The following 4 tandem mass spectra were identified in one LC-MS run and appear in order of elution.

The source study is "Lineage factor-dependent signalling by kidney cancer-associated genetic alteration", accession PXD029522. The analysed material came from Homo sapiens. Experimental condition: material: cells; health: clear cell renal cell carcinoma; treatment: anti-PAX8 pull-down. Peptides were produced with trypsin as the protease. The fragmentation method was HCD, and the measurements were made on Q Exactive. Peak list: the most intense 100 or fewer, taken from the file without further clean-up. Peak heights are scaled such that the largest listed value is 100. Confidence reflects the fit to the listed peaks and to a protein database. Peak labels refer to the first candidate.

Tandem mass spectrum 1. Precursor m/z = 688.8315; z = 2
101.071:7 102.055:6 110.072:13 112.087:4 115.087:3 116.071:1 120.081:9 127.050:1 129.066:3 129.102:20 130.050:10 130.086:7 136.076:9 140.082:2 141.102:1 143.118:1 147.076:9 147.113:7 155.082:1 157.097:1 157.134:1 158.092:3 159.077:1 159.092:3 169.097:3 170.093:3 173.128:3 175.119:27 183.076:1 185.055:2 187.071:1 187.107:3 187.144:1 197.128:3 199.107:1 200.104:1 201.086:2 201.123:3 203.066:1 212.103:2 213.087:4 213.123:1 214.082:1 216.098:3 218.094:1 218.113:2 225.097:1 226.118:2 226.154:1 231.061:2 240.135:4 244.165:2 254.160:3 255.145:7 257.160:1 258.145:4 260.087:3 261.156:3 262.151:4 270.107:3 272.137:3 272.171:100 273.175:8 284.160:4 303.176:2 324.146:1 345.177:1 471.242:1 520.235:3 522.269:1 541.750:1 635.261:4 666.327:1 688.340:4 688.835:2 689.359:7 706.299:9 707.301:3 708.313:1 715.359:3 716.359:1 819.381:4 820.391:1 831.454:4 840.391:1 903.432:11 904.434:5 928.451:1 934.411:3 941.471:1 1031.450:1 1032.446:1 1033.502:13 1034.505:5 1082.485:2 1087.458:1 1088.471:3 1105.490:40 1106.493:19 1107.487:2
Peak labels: 101.071: imm(Q), 112.087: imm(R-17), 120.081: imm(F), 158.092: y1-17, 175.119: y1, 185.055: b2-18, 200.104: AQ internal, 203.066: b2, 213.087: DP internal, 254.160: y2-18, 255.145: y2-17, 260.087: b3, 272.137: DR internal, 272.171: y2, 273.175: y2 M+1, 520.235: b5, 688.835: precursor^2, 840.391: y7-17, 1088.471: b10-17, 1105.490: b10, 1106.493: b10 M+1, 1107.487: b10 M+2
Rank 1: SDGLFAQDRDPR, 0.90

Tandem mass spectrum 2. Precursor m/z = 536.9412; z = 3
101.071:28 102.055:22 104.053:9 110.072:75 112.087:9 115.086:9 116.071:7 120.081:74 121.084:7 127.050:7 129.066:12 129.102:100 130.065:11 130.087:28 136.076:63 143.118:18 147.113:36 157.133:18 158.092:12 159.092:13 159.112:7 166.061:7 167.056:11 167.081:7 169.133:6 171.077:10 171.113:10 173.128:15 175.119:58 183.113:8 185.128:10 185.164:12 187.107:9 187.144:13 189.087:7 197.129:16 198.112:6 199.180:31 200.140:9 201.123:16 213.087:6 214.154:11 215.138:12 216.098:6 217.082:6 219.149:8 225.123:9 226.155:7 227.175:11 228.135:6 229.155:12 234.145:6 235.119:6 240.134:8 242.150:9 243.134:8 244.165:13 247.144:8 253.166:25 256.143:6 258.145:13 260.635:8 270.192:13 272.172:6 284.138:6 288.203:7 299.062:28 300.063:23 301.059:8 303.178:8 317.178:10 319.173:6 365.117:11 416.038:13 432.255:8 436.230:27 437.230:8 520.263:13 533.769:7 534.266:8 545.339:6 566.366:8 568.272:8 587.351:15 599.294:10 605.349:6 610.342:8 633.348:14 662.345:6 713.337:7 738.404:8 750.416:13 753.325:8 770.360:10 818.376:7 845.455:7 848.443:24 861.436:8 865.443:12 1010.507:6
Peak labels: 101.071: imm(Q), 112.087: imm(R-17), 120.081: imm(F), 121.084: imm(F) M+1, 136.076: imm(Y), 158.092: y1-17, 159.092: imm(W), 175.119: y1, 253.166: b2-17, 270.192: b2, 436.230: y4, 437.230: y4 M+1, 599.294: y5, 610.342: b5, 713.337: y6, 738.404: b6, 753.325: y7-17, 770.360: y7
Rank 1: IRPWGQTGNYGGFR, 0.99

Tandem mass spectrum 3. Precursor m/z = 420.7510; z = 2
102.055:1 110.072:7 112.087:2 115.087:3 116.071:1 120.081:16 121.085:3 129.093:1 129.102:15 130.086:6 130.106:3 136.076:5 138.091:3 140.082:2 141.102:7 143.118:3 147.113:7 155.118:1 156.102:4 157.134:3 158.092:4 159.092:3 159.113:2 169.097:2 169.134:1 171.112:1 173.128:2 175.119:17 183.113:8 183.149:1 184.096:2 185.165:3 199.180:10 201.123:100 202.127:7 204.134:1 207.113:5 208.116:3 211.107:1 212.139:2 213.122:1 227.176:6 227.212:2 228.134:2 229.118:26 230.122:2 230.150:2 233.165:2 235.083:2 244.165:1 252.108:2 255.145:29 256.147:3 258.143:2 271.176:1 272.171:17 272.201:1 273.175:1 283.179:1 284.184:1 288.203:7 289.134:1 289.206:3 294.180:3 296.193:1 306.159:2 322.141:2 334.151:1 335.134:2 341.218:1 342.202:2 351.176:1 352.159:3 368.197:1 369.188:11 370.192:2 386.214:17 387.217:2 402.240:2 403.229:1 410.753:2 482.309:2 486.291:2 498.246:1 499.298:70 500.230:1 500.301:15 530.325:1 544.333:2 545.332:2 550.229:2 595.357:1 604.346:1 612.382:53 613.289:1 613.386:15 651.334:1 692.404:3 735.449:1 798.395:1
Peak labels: 112.087: imm(R-17), 158.092: y1-17, 175.119: y1, 199.180: LI-28 internal, 201.123: a2, 202.127: a2 M+1, 211.107: b2-18, 227.176: LI internal, 228.134: LN internal, 229.118: b2, 230.122: b2 M+1, 255.145: y2-17, 256.147: y2-17 M+1, 272.171: y2, 273.175: y2 M+1, 341.218: ILN internal, 342.202: b3, 369.188: y3-17, 370.192: y3-17 M+1, 386.214: y3, 387.217: y3 M+1, 499.298: y4, 500.301: y4 M+1, 595.357: y5-17, 612.382: y5, 613.386: y5 M+1
Rank 1: DLILNPR, 0.98

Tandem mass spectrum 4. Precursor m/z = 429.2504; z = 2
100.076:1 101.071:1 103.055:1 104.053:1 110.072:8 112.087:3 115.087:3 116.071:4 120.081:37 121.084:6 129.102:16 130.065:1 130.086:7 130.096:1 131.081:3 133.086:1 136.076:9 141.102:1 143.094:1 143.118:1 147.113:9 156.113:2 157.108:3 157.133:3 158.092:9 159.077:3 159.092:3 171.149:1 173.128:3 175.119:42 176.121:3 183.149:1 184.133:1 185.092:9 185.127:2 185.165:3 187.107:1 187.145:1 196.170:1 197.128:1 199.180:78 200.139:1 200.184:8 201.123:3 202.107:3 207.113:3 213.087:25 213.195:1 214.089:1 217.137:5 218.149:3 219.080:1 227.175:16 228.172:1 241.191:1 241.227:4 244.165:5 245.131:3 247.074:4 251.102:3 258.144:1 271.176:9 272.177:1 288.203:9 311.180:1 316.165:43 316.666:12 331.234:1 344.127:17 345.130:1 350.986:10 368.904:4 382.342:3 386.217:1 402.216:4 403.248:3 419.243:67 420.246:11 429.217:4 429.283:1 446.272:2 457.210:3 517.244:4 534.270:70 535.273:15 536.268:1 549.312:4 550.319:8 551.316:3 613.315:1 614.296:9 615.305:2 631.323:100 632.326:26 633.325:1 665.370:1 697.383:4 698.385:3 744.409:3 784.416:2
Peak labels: 104.053: imm(M), 112.087: imm(R-17), 157.108: y1-18, 158.092: y1-17, 175.119: y1, 176.121: y1 M+1, 185.092: PD-28 internal, 199.180: a2, 200.184: a2 M+1, 213.087: PD internal, 214.089: PD internal M+1, 217.137: ML-28 internal, 219.080: DM-28 internal, 227.175: b2, 245.131: ML internal, 247.074: DM internal, 271.176: y2-17, 272.177: y2-17 M+1, 288.203: y2, 316.165: y5^2, 316.666: y5^2 M+1, 344.127: PDM internal, 345.130: PDM internal M+1, 402.216: y3-17, 419.243: y3, 420.246: y3 M+1, 457.210: LPDM internal, 517.244: y4-17, 534.270: y4, 535.273: y4 M+1, 613.315: y5-18, 614.296: y5-17, 615.305: y5-17 M+1, 631.323: y5, 632.326: y5 M+1, 633.325: y5 M+2, 665.370: b6-18, 744.409: y6
Rank 1: LLPDMLR, 0.98